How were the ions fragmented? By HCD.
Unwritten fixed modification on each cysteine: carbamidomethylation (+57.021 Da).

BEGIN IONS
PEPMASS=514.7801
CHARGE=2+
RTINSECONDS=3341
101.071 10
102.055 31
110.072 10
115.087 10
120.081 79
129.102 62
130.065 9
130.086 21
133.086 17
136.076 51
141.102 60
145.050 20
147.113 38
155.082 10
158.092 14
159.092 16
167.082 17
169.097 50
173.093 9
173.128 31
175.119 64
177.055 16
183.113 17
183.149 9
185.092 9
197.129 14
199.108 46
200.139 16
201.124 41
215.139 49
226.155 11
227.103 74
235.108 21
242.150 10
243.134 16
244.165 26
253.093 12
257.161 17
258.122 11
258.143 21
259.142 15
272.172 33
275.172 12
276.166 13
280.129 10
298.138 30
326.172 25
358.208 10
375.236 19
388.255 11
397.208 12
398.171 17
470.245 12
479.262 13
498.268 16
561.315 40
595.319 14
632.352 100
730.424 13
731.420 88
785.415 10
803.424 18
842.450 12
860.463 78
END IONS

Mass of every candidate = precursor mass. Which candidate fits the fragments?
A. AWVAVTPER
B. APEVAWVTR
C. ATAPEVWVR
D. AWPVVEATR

Select B (APEVAWVTR).

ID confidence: 99%
Peak labels:
mz,ion
102.06,immonium E
141.10,a2+
158.09,y1-NH3+
159.09,immonium W
169.10,b2+
175.12,y1+
259.14,y2-NH3+
276.17,y2+
280.13,b3-H2O+
298.14,b3+
326.17,int. PEV
358.21,y3-NH3+
375.24,y3+
397.21,b4+
479.26,y8++
561.32,y4+
632.35,y5+
731.42,y6+
842.45,y7-H2O+
860.46,y7+